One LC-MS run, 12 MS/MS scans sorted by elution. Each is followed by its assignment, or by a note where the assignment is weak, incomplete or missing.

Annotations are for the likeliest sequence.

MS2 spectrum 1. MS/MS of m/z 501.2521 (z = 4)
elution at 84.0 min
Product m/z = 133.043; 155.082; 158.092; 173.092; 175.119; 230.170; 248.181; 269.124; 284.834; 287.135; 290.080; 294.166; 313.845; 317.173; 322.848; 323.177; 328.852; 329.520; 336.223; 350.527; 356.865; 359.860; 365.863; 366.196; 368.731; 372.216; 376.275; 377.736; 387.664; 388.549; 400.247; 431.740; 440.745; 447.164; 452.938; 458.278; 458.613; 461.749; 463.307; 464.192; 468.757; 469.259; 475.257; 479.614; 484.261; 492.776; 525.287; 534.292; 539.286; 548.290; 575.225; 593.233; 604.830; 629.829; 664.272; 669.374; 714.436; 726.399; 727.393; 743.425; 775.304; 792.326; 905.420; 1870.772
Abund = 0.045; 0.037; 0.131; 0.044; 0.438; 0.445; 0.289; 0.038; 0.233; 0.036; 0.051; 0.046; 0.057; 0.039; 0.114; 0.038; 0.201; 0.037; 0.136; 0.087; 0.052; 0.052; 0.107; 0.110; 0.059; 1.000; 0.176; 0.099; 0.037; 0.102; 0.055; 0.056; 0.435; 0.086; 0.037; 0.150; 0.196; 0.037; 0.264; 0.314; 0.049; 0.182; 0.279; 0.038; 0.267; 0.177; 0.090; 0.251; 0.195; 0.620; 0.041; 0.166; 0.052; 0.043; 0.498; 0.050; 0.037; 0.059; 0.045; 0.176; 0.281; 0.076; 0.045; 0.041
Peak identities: 133.043 is immonium C(cam), 158.092 is y1-NH3, 175.119 is y1, 230.170 is intact tag, 287.135 is y2-NH3, 290.080 is int(EC(+57.02)), 294.166 is b5+++, 323.177 is b6+++, 365.863 is b7+++, 366.196 is b7+++ isotope, 372.216 is b4++, 387.664 is y6-H2O++, 431.740 is b5-H2O++, 440.745 is b5++, 447.164 is y3-NH3, 464.192 is y3, 475.257 is b6-H2O++, 484.261 is b6++, 539.286 is b7-H2O++, 548.290 is b7++, 575.225 is y4-H2O, 593.233 is y4, 604.830 is b8++, 664.272 is y5, 726.399 is b4-NH3, 743.425 is b4, 775.304 is y6-NH3, 792.326 is y6, 905.420 is y7
Assignment: (+229.16)-LREDHSQLQAEC(+57.02)ER with an M+2 precursor (very strong, 99%)
Backbone bonds with an ion: 9 of 13 | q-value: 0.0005

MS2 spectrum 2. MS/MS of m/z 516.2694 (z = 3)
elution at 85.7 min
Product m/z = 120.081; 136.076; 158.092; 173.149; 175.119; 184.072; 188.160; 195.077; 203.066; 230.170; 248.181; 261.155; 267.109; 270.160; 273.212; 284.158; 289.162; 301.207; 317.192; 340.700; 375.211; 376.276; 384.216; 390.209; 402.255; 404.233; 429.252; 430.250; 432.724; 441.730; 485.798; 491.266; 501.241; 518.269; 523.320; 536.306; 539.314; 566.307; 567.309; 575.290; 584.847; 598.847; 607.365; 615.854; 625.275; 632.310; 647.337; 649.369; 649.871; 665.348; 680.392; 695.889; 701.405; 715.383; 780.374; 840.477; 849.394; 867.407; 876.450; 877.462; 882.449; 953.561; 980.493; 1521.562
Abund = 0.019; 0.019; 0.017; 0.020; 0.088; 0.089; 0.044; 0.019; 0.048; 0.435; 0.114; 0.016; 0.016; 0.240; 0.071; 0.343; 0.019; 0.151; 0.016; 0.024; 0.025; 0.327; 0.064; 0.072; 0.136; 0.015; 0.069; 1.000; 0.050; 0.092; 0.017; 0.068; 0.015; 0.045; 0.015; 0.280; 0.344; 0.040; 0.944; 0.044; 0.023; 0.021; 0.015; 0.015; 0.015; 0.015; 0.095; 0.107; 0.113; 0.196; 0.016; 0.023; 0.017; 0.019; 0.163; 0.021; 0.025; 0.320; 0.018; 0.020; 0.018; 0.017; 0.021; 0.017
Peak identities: 203.066 is int(SD), 230.170 is intact tag, 267.109 is int(EH), 273.212 is a1, 284.158 is b3++, 301.207 is b1, 340.700 is b4++, 375.211 is b5-H2O++, 376.276 is y1, 384.216 is b5++, 402.255 is a2, 430.250 is b2, 432.724 is b6-H2O++, 441.730 is b6++, 536.306 is y2, 539.314 is a3, 567.309 is b3, 647.337 is y3-H2O, 665.348 is y3, 680.392 is b4, 780.374 is y4, 849.394 is y5-H2O, 867.407 is y5, 882.449 is b6, 980.493 is y6
Assignment: (+229.16)-AEHISDEC(+57.02)K(+229.16) (very strong, 99%)
Backbone bonds with an ion: 8 of 8 | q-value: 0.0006

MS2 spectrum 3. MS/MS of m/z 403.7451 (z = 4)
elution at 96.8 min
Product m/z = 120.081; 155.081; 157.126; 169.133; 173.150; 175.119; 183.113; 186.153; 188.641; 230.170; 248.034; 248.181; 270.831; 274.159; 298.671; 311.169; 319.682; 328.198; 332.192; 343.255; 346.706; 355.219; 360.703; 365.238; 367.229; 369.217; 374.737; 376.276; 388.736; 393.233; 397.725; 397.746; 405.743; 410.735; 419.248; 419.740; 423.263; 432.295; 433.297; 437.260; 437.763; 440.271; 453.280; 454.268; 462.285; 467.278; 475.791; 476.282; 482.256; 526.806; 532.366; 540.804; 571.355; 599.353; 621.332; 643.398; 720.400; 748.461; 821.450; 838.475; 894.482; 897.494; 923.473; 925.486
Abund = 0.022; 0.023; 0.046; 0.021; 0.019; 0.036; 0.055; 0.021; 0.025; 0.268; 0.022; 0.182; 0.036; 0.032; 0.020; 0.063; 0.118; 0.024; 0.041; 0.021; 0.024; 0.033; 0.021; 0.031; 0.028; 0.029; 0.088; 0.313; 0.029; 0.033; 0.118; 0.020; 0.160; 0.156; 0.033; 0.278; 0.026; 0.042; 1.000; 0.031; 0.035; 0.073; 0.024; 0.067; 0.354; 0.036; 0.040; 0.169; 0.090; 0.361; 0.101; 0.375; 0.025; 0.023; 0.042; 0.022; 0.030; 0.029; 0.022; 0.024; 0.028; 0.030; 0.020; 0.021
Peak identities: 188.641 is y1++, 230.170 is intact tag, 311.169 is b3-NH3++, 319.682 is b3++, 360.703 is b4-NH3++, 367.229 is b1, 369.217 is b4++, 376.276 is y1, 410.735 is b5-H2O++, 419.740 is b5++, 433.297 is y2, 467.278 is b6-H2O++, 476.282 is b6++, 482.256 is b2, 532.366 is y3, 540.804 is b7++, 621.332 is b3-NH3, 643.398 is y4-H2O, 720.400 is b4-NH3, 821.450 is b5-NH3, 838.475 is b5
Assignment: (+229.16)-HDRVTLEVGK(+229.16) (very strong, 99%)
Backbone bonds with an ion: 9 of 9 | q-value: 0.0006

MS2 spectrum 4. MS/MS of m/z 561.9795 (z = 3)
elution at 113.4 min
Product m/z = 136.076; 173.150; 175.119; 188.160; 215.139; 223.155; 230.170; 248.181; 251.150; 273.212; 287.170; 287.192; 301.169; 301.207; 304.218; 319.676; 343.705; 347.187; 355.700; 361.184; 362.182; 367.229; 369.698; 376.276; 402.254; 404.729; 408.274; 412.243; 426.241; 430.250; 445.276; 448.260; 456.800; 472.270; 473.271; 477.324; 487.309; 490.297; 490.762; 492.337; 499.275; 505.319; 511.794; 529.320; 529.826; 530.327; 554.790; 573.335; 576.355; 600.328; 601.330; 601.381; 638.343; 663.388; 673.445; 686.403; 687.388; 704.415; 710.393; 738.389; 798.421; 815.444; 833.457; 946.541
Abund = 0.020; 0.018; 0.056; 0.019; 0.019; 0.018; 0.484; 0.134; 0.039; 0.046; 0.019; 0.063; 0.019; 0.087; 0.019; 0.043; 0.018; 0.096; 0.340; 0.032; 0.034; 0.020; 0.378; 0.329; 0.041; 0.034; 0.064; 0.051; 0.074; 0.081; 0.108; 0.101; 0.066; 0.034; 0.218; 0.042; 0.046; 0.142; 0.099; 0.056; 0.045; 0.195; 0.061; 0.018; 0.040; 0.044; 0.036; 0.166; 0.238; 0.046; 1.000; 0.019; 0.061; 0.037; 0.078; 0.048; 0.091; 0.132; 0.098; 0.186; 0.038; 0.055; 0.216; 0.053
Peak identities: 223.155 is int(HL-CO), 230.170 is intact tag, 251.150 is int(HL), 287.192 is b1, 343.705 is y4-H2O++, 361.184 is b4-NH3++, 369.698 is b4++, 376.276 is y1, 426.241 is b5++, 445.276 is a2, 473.271 is b2, 487.309 is y2-H2O, 490.762 is b6++, 505.319 is y2, 554.790 is b7++, 573.335 is a3, 576.355 is y3, 601.330 is b3, 686.403 is y4-H2O, 687.388 is y4-NH3, 704.415 is y4, 710.393 is a4, 738.389 is b4, 815.444 is y5-H2O, 833.457 is y5, 946.541 is y6
Assignment: (+229.16)-GWQHLEQAEK(+229.16) (very strong, 99%)
Backbone bonds with an ion: 9 of 9 | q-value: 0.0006

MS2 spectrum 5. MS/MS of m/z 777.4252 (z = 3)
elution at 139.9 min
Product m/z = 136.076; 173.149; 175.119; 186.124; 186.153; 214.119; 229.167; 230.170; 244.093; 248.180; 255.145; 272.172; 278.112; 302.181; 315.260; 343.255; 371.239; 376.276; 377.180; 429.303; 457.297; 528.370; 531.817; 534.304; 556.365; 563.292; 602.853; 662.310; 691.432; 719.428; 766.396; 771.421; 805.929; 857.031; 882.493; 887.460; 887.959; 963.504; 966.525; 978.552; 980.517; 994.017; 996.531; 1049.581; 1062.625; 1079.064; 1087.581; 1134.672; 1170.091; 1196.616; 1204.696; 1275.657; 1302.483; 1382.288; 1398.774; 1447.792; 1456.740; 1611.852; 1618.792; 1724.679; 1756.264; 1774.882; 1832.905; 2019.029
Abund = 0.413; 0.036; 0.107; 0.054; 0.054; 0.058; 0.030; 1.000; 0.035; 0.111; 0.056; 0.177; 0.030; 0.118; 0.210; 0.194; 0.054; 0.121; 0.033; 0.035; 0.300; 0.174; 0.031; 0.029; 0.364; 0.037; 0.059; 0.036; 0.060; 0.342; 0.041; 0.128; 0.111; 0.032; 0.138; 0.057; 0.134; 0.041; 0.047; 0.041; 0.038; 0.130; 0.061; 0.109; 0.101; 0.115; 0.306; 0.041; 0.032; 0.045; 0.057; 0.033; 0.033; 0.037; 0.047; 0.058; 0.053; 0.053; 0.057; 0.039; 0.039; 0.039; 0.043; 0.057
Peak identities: 136.076 is immonium Y, 175.119 is y1, 186.124 is y3++, 214.119 is int(NV), 230.170 is intact tag, 244.093 is int(NE), 255.145 is y2-NH3, 272.172 is y2, 278.112 is int(YN), 315.260 is a1, 343.255 is b1, 371.239 is y3, 377.180 is int(NVY), 429.303 is a2, 457.297 is b2, 528.370 is a3, 531.817 is y7++, 534.304 is y4, 556.365 is b3, 602.853 is y9++, 691.432 is a4, 719.428 is b4, 771.421 is precursor-NH3+++, 805.929 is y12++, 882.493 is b5, 887.460 is y13++, 887.959 is y13++ isotope, 994.017 is y15++, 996.531 is b6, 1062.625 is y7, 1196.616 is b8, 1204.696 is y9, 1447.792 is y11
Assignment: (+229.16)-INVYYNEAAGNK(+229.16)YVPR with an M+1 precursor (strong, 90%)
Backbone bonds with an ion: 13 of 15

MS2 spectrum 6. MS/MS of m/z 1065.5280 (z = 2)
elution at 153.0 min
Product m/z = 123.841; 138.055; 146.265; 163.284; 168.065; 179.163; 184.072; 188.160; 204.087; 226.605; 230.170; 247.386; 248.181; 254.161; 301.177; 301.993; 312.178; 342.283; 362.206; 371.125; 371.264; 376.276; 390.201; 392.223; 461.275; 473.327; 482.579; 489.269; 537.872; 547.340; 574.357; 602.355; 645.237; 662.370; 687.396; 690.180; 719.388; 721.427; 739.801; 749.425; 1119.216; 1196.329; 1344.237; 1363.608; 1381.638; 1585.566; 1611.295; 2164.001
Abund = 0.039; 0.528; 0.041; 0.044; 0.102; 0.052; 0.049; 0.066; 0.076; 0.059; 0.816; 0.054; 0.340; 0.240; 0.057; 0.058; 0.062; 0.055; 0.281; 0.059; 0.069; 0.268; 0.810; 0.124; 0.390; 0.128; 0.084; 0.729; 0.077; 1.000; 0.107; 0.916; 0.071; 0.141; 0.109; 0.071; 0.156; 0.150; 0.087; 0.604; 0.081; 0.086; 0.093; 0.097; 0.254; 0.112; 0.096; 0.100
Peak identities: 230.170 is intact tag, 362.206 is a1, 376.276 is y1, 390.201 is b1, 461.275 is a2, 489.269 is b2, 547.340 is y3, 574.357 is a3, 602.355 is b3, 662.370 is y4, 719.388 is y5, 721.427 is a4, 749.425 is b4, 1381.638 is y11
Assignment: (+229.16)-C(+57.02)VLFPYGGC(+57.02)QGN(+0.98)GNK(+229.16) (very strong, 99%)
Backbone bonds with an ion: 8 of 14 | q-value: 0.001

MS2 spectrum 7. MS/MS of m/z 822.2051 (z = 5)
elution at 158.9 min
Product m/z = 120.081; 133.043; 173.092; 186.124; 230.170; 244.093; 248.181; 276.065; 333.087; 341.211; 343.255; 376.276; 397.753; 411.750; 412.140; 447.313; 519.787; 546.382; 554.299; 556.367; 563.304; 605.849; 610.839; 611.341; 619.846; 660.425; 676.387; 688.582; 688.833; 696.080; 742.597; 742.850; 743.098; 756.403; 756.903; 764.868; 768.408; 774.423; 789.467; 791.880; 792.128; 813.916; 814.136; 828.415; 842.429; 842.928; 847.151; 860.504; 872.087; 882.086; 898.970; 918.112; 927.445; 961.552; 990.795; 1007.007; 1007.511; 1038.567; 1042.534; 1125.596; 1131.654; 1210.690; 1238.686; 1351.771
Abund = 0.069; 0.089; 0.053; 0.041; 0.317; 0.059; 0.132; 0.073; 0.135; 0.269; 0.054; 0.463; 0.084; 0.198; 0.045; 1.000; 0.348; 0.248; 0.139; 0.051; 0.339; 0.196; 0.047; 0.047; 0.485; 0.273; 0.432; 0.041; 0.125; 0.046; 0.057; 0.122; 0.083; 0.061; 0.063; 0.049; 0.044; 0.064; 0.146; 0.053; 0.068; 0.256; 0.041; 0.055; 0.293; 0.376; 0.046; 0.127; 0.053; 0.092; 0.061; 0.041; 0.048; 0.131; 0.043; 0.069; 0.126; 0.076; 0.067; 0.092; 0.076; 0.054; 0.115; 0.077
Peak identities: 120.081 is immonium F, 133.043 is immonium C(cam), 230.170 is intact tag, 333.087 is int(C(+57.02)DG), 343.255 is b1, 376.276 is y1, 412.140 is int(HNC(+57.02)), 447.313 is y2, 546.382 is y3, 660.425 is y4, 789.467 is y5, 828.415 is y13-H2O++, 860.504 is y6, 961.552 is y7, 1038.567 is b8-CH4SO, 1125.596 is b9-CH4SO, 1131.654 is y9, 1238.686 is b10-CH4SO, 1351.771 is b11-CH4SO
Assignment: (+229.16)-IGEM(+15.99)PLTDSILC(+57.02)DGLTDAFHNC(+57.02)HMGITAENVAK(+229.16) with an M+2 precursor (weak, 45%); (+229.16)-IGEMPLTDSILC(+57.02)DGLTDAFHNC(+57.02)HM(+15.99)GITAENVAK(+229.16) with an M+2 precursor (very weak, 35%)
Too few site-determining ions to place the modification firmly.

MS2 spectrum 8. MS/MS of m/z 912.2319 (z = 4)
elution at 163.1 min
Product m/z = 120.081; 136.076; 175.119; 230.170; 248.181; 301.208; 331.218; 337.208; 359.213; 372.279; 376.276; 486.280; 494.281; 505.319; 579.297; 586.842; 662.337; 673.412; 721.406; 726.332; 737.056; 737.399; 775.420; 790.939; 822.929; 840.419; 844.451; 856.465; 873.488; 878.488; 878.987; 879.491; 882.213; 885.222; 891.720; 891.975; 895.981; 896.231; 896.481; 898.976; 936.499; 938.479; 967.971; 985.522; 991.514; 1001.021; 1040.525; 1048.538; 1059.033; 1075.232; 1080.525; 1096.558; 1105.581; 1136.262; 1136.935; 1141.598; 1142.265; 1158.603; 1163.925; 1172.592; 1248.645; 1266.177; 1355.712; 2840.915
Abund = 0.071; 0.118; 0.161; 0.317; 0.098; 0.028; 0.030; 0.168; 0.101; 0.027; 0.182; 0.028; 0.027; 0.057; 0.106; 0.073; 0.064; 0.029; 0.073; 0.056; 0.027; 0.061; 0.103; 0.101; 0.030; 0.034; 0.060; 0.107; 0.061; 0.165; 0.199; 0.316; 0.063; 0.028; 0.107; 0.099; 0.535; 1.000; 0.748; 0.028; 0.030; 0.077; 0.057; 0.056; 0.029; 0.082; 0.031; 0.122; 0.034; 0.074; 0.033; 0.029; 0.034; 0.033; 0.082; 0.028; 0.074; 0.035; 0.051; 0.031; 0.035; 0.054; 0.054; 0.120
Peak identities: 136.076 is immonium Y, 175.119 is y1, 230.170 is intact tag, 331.218 is y2, 337.208 is y6++, 359.213 is b1, 486.280 is y4-NH3, 494.281 is a2, 579.297 is b3, 586.842 is y11++, 662.337 is b4-CH4SO, 673.412 is y6, 726.332 is b4, 775.420 is b5-CH4SO, 822.929 is b10++, 856.465 is y8-NH3, 873.488 is y8, 895.981 is precursor-CH4SO++++, 896.231 is precursor-CH4SO++++ isotope, 896.481 is precursor-CH4SO++++ 2nd isotope, 938.479 is b6-CH4SO, 1001.021 is y19++, 1080.525 is b15++, 1172.592 is b8, 1355.712 is y13-NH3
Assignment: (+229.16)-EYGM(+15.99)IYLGK(+229.16)DTNGENIAESLVAEGLATRR with an M+1 precursor (strong, 90%)
Backbone bonds with an ion: 11 of 28 | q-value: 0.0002

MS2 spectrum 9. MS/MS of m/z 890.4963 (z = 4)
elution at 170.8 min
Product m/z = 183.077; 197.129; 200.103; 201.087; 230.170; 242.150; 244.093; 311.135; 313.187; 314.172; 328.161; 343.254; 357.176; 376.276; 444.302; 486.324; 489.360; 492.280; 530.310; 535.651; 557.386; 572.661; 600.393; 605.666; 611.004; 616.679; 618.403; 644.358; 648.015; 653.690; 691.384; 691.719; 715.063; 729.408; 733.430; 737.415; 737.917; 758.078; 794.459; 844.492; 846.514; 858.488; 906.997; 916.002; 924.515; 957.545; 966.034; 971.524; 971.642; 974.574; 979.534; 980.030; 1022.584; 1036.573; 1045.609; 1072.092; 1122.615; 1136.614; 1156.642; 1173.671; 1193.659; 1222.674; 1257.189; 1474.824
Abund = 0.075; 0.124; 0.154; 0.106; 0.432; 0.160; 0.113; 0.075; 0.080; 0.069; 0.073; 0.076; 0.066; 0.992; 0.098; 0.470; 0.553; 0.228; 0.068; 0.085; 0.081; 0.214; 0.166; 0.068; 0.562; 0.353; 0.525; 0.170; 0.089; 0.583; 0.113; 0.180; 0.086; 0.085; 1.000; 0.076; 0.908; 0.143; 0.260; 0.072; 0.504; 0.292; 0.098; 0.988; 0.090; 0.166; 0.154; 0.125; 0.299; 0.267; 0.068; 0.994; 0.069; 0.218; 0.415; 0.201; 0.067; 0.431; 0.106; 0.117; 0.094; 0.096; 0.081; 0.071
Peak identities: 183.077 is int(AE-H2O), 200.103 is int(QA), 201.087 is int(AE), 230.170 is intact tag, 242.150 is int(LQ), 244.093 is int(QD), 313.187 is int(QIA), 314.172 is int(IAE), 328.161 is int(QAQ), 357.176 is int(DLQ), 376.276 is y1, 486.324 is b4++, 489.360 is y2, 492.280 is b9+++, 572.661 is b11+++, 600.393 is y3-H2O, 611.004 is b12+++, 618.403 is y3, 653.690 is b13+++, 691.384 is b14+++, 691.719 is b14+++ isotope, 715.063 is b15+++, 729.408 is b9-NH3++, 733.430 is y4, 737.917 is b9++, 758.078 is b16+++, 794.459 is b10++, 846.514 is y5, 858.488 is b11++, 906.997 is b12-H2O++, 916.002 is b12++, 957.545 is y6-NH3, 971.524 is b13-NH3++, 971.642 is b4, 974.574 is y6, 980.030 is b13++, 1036.573 is b14++, 1045.609 is y7, 1072.092 is b15++, 1136.614 is b16++, 1156.642 is y8-NH3, 1173.671 is y8, 1257.189 is b18++, 1474.824 is b9
Assignment: (+229.16)-RK(+229.16)LDGETTDLQDQIAELQAQIDELK(+229.16) with an M+1 precursor (very strong, 99%)
Backbone bonds with an ion: 17 of 24 | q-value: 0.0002

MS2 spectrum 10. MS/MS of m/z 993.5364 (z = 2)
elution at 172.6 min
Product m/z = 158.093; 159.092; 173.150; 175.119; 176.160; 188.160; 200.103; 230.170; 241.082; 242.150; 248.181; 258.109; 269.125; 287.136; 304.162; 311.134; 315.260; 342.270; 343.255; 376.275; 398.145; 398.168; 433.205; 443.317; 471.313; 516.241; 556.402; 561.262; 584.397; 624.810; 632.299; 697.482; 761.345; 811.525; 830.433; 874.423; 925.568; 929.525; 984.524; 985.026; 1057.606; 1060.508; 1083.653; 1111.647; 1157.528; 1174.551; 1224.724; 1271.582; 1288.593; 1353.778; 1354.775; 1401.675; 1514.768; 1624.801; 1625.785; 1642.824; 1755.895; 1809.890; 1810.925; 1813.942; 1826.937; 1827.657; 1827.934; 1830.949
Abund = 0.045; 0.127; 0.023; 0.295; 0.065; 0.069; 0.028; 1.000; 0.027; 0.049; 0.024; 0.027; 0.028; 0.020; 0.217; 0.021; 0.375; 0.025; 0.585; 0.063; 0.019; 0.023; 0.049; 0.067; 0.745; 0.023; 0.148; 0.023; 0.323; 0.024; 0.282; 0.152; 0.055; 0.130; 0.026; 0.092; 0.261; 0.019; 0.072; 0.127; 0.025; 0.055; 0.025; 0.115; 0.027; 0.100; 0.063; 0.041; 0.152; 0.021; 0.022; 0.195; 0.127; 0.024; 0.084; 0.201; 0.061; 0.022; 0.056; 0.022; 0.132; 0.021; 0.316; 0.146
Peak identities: 158.093 is y1-NH3, 159.092 is immonium W, 175.119 is y1, 200.103 is int(AQ), 230.170 is intact tag, 242.150 is int(QI), 258.109 is int(QE), 287.136 is y2-NH3, 304.162 is y2, 315.260 is a1, 343.255 is b1, 433.205 is y3, 443.317 is a2, 471.313 is b2, 556.402 is a3, 561.262 is y4, 584.397 is b3, 632.299 is y5, 697.482 is b4, 761.345 is y6, 811.525 is b5, 874.423 is y7, 925.568 is b6, 984.524 is precursor-NH3++, 985.026 is precursor-NH3++ isotope, 1060.508 is y8, 1083.653 is a7, 1111.647 is b7, 1157.528 is y9-NH3, 1174.551 is y9, 1224.724 is b8, 1288.593 is y10, 1353.778 is b9, 1354.775 is b9 isotope, 1401.675 is y11, 1514.768 is y12, 1624.801 is y13-H2O, 1625.785 is y13-NH3, 1642.824 is y13
Assignment: (+229.16)-IQILNNWLEAQEER with an M+1 precursor (very strong, 99%)
Backbone bonds with an ion: 13 of 13 | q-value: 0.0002

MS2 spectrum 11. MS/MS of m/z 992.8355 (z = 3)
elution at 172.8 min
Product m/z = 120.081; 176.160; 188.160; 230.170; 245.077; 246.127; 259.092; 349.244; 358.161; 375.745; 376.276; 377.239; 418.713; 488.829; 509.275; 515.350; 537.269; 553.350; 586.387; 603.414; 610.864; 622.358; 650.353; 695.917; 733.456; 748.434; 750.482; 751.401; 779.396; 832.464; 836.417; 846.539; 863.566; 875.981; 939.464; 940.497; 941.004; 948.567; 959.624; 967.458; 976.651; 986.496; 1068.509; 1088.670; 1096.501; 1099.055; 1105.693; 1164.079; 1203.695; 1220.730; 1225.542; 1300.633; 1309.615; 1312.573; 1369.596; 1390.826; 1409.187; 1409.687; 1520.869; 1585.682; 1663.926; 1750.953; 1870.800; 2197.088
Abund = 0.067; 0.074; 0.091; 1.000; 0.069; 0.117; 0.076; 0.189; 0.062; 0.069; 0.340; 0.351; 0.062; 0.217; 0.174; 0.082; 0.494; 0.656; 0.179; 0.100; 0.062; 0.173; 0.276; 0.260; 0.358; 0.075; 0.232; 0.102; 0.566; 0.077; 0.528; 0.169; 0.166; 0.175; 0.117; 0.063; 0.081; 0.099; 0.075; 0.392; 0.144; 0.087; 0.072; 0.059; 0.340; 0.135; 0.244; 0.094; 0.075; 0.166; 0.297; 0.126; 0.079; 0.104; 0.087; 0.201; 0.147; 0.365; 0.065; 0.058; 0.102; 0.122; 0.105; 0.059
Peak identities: 120.081 is immonium F, 230.170 is intact tag, 245.077 is int(DE), 259.092 is int(EE), 349.244 is a1, 358.161 is int(LDE), 375.745 is y4++, 376.276 is y1, 377.239 is b1, 488.829 is y6++, 509.275 is a2, 515.350 is y2-NH3, 537.269 is b2, 553.350 is y7++, 586.387 is y3-NH3, 603.414 is y3, 610.864 is y8++, 622.358 is a3, 650.353 is b3, 695.917 is y10++, 733.456 is y4-NH3, 750.482 is y4, 751.401 is a4, 779.396 is b4, 832.464 is y13++, 836.417 is b5, 846.539 is y5-NH3, 863.566 is y5, 875.981 is y14++, 939.464 is a6, 940.497 is y15++, 941.004 is y15++ isotope, 959.624 is y6-NH3, 967.458 is b6, 976.651 is y6, 986.496 is precursor-H2O+++, 1068.509 is a7, 1088.670 is y7-NH3, 1096.501 is b7, 1099.055 is y18++, 1105.693 is y7, 1203.695 is y8-NH3, 1220.730 is y8, 1225.542 is b8, 1312.573 is b9, 1369.596 is b10, 1390.826 is y10, 1585.682 is b12, 1663.926 is y13, 1750.953 is y14, 1870.800 is b15, 2197.088 is y18
Assignment: (+229.16)-FC(+57.02)LEGMEESGSEGLDELIFARK(+229.16) with an M+1 precursor (very strong, 99%)
Backbone bonds with an ion: 18 of 21 | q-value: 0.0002

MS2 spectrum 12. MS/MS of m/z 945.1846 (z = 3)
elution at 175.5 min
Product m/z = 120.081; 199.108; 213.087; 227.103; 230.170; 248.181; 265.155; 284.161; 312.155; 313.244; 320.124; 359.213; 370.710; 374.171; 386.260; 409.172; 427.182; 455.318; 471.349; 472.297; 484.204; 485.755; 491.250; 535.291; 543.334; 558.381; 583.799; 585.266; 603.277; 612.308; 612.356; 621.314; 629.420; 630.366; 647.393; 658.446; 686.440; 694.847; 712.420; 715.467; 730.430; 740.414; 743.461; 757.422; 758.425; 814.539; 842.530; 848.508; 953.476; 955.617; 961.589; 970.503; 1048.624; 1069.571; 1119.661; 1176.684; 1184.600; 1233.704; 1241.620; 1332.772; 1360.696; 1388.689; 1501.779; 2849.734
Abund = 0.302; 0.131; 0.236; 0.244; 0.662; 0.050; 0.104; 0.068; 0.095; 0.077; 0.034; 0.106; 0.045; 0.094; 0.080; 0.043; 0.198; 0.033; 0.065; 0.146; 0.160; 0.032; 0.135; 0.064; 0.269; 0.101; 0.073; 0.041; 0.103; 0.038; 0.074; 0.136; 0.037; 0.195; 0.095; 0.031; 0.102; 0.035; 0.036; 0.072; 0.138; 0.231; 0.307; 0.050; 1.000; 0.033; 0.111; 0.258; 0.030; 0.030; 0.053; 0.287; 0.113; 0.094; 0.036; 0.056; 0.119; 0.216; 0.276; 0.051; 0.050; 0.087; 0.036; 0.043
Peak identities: 120.081 is immonium F, 199.108 is int(PE-CO), 213.087 is int(PD), 227.103 is int(PE), 230.170 is intact tag, 265.155 is y2, 312.155 is int(PDV), 320.124 is int(DGF), 359.213 is b1, 374.171 is int(PEF), 427.182 is int(PDVD), 455.318 is int(K(+229.16)P), 471.349 is int(LK(+229.16)), 472.297 is b2, 484.204 is int(PDVDG), 491.250 is y4, 543.334 is b3, 558.381 is int(SLK(+229.16)), 612.356 is b4-H2O, 629.420 is int(ASLK(+229.16)), 630.366 is b4, 730.430 is a5, 740.414 is b5-H2O, 758.425 is b5, 848.508 is y5, 953.476 is b7-NH3, 961.589 is y6, 970.503 is b7, 1048.624 is y7, 1069.571 is b8, 1119.661 is y8, 1176.684 is y9, 1184.600 is b9, 1233.704 is y10, 1241.620 is b10, 1332.772 is y11, 1360.696 is a11, 1388.689 is b11, 1501.779 is b12
Assignment: (+229.16)-ELASQPDVDGFLVGGASLK(+229.16)PEFV (very strong, 99%)
Backbone bonds with an ion: 19 of 22 | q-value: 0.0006

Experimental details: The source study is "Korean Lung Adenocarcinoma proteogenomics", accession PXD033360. Sample source (organism): Homo sapiens. Conditions of this sample: material: lung tissue; clinical group: never-smoker lung adenocarcinoma without EGFR or ALK alteration; extract: tryptic peptides, high-pH reversed-phase fraction, global proteome; fraction: 16. Protein digestion was performed with trypsin. The instrument in this experiment was Q Exactive; ions were fragmented by HCD.